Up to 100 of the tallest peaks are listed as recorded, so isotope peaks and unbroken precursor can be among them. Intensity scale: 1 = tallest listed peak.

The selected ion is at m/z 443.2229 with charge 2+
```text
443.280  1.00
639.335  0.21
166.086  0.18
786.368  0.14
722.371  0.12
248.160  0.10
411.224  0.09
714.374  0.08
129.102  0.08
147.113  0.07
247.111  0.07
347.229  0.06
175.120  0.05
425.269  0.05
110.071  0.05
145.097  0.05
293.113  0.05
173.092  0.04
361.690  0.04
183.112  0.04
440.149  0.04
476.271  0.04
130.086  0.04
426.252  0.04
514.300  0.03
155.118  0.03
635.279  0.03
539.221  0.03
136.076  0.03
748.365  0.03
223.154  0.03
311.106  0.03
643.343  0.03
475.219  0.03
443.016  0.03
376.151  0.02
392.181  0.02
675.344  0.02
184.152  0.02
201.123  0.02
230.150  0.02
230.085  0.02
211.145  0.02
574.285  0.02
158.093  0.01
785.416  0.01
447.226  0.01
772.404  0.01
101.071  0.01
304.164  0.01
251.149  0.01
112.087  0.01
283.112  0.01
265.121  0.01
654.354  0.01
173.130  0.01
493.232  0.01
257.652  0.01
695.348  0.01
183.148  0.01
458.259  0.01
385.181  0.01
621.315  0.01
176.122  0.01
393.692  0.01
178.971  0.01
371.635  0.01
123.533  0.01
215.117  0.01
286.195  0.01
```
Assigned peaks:
147.113 → y1 +K
248.160 → y2 +T
347.229 → y3 +V
476.271 → y4 +E
639.335 → y5 +Y
786.368 → y6 +M[Oxidation]
393.692 → y6(2+)
247.111 → b2 +VM[Oxidation]
539.221 → b4 +YE
129.102 → y1-18
130.086 → y1-17
230.150 → y2-18
458.259 → y4-18
722.371 → y6-64
361.690 → y6-64(2+)
183.112 → b2-64
475.219 → b4-64
574.285 → b5-64
411.224 → p-64(2+)
392.181 → int YEV
440.149 → int M[Oxidation]YE
493.232 → int YEVT
136.076 → imm. Y
Possible peptides: {"VM[Oxidation]YEVTK": "very strong, 99%"}
Precursor error: -0.1 ppm | Backbone bonds with an ion: 6 of 6 | Species: Saccharomyces cerevisiae | Measured neutral mass: 884.431 Da

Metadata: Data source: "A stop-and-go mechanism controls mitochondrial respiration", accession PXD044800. The sample comes from Saccharomyces cerevisiae. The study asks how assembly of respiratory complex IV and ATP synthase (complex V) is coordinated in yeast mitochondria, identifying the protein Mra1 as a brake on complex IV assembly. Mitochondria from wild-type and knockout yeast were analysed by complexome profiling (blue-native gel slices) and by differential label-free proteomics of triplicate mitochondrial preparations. Mitochondria solubilised in digitonin for blue-native PAGE slices, or in Laemmli buffer for SDS-PAGE sections; in-gel tryptic digestion; nano-LC C18 reversed phase; Orbitrap Exploris 480, positive mode, data-dependent HCD MS/MS, label-free. Recorded for this sample: material: mitochondria. For digestion, trypsin was used. Analysis was carried out on Orbitrap Exploris 480.